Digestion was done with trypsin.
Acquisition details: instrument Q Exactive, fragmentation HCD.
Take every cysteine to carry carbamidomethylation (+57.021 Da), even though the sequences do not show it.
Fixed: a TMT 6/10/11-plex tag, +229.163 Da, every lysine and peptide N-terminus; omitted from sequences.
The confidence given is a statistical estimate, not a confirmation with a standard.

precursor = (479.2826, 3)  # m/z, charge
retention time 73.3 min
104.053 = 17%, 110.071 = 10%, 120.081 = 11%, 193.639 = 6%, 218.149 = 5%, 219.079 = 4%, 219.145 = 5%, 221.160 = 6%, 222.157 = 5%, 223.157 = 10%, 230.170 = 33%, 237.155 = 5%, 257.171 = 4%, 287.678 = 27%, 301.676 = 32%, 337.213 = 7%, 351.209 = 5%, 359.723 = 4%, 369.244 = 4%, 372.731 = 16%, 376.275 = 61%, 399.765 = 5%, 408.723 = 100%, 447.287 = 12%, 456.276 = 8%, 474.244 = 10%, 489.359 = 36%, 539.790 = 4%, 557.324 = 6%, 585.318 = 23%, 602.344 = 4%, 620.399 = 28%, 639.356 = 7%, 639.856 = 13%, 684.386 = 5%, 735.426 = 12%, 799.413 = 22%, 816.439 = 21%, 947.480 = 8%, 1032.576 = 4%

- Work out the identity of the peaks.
  376.275 (y(1)), 489.359 (y(2)), 620.399 (y(3)), 735.426 (y(4)), 193.639 (b(1)++), 237.155 (b(2)++), 602.344 (b(3)), 301.676 (b(3)++), 351.209 (b(4)++), 816.439 (b(5)), 408.723 (b(5)++), 947.480 (b(6)), 474.244 (b(6)++), 456.276 (b(2)-NH3), 585.318 (b(3)-NH3), 684.386 (b(4)-NH3), 799.413 (b(5)-NH3), 104.053 (Imm-M), 230.170 (cleaved tag)

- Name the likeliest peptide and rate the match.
    RSEVDMLK | 99%

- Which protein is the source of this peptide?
  Annexin A2 (Anxa2, P07356), residues 295 to 302.

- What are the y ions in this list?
  y1, y2, y3 and y4.

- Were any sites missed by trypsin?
  1 skipped, after R1.